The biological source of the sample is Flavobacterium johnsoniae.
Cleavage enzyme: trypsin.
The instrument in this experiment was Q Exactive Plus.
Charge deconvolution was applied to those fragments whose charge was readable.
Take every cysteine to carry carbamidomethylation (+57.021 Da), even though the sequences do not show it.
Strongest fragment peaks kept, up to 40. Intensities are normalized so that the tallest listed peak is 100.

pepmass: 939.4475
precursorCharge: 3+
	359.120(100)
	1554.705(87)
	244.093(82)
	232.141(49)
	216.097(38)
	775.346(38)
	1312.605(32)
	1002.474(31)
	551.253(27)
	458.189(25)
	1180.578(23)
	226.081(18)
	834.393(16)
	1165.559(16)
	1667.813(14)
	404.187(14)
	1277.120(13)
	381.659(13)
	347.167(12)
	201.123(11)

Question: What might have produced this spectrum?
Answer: NEDVYTNSLLLGNAFYNISHFGN[Deamidated]GR (prob. 0.99)

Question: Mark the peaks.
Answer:
  232.141 y2 +GR
  347.167 y3 +N[Deamidated]
  404.187 y4 +G
  551.253 y5 +F
  775.346 y7 +SH
  1002.474 y9 +NI
  1312.605 y11 +FY
  1554.705 y14 +GNA
  1667.813 y15 +L
  834.393 y15 2+
  244.093 b2 +NE
  359.120 b3 +D
  458.189 b4 +V
  226.081 b2-H2O
  216.097 a2
  201.123 int(SL)

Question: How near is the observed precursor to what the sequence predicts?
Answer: Since the calculated m/z is 939.4473, the error works out to +0.2 ppm.

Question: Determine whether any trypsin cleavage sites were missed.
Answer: It has none.

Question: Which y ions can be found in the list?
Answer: y2, y3, y4, y5, y7, y9, y11, y14 and y15.